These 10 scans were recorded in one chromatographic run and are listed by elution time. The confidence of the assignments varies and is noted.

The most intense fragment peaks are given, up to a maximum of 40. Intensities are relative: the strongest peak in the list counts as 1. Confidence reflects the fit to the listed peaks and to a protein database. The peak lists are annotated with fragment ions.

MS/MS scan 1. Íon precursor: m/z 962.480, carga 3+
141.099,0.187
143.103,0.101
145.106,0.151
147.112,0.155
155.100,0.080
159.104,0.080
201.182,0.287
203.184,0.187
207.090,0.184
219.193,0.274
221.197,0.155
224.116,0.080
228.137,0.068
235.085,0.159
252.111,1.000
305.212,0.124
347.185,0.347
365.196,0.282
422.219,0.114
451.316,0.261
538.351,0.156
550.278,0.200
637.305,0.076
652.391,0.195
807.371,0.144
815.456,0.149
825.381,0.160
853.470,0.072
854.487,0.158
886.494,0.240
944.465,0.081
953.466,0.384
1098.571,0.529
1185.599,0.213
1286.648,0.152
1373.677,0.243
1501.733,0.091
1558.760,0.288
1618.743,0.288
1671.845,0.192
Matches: no reliable match

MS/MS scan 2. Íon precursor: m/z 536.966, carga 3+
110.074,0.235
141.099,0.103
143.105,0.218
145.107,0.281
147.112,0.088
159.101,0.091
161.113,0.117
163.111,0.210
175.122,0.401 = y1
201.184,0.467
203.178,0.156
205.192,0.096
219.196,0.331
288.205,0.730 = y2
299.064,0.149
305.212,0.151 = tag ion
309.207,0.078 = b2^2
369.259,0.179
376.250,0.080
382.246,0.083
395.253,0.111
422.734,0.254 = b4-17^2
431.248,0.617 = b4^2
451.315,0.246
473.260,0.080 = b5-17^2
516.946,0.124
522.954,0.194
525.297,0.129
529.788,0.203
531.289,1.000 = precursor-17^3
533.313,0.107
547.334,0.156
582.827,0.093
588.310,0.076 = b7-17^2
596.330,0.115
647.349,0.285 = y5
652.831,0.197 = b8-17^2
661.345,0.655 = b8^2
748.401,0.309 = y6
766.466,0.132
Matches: {"[+304.2054]-RREDTMVEIR": 0.55, "none of these": 0.45}

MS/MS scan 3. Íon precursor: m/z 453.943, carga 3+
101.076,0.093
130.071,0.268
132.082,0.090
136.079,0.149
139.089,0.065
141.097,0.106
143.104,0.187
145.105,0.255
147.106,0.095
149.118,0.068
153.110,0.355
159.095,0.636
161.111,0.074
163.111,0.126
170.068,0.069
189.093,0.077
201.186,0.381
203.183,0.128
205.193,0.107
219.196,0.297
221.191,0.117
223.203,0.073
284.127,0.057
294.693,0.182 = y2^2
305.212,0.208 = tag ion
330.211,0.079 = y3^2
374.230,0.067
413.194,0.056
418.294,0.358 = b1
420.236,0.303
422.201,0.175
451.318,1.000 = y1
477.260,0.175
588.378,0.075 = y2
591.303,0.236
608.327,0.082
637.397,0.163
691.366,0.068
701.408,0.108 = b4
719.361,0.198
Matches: {"[+304.2054]-LPADAHK[+304.2054]": 0.50, "none of these": 0.50}

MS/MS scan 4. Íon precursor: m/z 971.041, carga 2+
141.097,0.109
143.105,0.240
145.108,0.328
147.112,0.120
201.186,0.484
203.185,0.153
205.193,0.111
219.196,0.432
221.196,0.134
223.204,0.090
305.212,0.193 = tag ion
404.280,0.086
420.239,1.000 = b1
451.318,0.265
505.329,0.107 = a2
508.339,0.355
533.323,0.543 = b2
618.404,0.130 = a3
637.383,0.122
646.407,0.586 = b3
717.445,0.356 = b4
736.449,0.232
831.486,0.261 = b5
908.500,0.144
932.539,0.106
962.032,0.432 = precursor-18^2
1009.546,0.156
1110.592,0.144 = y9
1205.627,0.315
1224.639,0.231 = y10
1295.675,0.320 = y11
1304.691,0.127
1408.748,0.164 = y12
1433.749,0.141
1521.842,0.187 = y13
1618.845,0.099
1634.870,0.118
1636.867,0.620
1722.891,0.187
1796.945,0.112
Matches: {"[+304.2054]-DIIANGLYGLRFER": 0.45, "none of these": 0.55}

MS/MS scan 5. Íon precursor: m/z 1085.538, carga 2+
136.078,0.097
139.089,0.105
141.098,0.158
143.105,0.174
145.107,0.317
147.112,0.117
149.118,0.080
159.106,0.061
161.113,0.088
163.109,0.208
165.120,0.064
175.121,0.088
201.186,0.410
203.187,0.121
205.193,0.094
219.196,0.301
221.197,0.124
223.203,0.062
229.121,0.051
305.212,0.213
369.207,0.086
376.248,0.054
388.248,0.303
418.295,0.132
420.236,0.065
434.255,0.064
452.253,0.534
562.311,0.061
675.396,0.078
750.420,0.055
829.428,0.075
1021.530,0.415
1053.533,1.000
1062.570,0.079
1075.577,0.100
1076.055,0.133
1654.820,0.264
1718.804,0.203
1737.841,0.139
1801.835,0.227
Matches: no reliable match

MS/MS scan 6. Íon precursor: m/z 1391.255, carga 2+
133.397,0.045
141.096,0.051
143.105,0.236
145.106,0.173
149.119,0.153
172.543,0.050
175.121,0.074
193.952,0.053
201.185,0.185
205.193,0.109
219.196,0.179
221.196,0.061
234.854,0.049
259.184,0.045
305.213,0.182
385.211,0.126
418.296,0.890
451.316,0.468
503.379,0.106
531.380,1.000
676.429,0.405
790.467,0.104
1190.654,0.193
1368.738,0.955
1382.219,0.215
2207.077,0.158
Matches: no confident match

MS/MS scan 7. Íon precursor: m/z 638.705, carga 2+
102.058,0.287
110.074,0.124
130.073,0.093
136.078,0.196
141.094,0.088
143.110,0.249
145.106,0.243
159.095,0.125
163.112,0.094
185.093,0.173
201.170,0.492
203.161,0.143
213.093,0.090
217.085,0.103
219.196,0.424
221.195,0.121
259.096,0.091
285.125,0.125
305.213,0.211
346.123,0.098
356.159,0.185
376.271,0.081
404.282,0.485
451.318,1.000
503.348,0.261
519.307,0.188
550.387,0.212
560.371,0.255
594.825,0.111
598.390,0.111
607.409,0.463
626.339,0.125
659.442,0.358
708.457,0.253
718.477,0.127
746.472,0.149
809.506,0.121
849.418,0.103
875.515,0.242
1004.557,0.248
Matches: no confident match

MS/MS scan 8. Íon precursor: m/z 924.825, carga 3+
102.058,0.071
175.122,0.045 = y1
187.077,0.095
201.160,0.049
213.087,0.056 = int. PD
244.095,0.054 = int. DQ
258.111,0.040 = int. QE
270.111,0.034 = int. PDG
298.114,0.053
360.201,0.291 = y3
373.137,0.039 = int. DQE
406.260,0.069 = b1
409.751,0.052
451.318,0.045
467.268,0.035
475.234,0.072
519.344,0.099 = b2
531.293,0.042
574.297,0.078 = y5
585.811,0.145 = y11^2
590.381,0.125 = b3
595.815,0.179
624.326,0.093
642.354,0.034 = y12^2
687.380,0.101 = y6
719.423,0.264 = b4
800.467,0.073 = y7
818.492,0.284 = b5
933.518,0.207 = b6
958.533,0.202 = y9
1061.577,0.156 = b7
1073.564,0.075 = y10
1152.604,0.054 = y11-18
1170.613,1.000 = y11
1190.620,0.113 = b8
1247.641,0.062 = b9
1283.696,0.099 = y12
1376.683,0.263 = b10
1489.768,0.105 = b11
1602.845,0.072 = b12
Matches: {"[+304.2054]-TLAEVDQEGELLPDGTLLVDGQR": 0.99}
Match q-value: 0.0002

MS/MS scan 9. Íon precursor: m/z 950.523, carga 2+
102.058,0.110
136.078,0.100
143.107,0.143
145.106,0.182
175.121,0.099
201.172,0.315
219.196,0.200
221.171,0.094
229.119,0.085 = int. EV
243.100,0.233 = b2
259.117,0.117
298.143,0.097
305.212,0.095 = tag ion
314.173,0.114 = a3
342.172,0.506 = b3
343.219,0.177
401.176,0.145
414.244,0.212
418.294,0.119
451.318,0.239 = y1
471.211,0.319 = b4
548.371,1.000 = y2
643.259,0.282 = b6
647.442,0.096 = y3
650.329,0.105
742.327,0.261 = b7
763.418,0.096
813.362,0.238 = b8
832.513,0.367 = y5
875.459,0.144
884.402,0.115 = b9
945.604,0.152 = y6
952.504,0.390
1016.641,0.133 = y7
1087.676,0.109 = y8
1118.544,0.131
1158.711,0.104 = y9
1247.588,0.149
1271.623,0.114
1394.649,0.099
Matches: {"[+42.0106]-AEVEGDVAAAIGQVPK[+304.2054]": 0.99}
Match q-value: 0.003

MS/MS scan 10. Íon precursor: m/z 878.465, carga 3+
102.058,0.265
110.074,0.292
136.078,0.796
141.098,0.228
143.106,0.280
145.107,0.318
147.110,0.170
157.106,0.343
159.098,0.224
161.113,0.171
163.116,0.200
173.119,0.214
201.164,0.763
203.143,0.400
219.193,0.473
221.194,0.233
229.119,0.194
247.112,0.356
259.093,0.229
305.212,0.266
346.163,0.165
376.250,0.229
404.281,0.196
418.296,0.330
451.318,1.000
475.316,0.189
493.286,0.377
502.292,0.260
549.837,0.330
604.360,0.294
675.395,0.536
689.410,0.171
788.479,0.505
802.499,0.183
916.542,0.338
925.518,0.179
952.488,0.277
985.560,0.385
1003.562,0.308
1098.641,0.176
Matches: none found

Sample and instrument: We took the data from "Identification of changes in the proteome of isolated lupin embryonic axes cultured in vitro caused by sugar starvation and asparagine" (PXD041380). Species listed for the study: Lupinus albus and Lupinus mutabilis. Axes ground in liquid nitrogen, Tris buffer extraction, TCA/acetone precipitation, FASP digestion, iTRAQ 8plex labelling, pooled, high-pH reversed-phase fractionation (25 fractions), LC-MS/MS on Q Exactive. Protease for the digest: trypsin. Analysis was carried out on Q Exactive.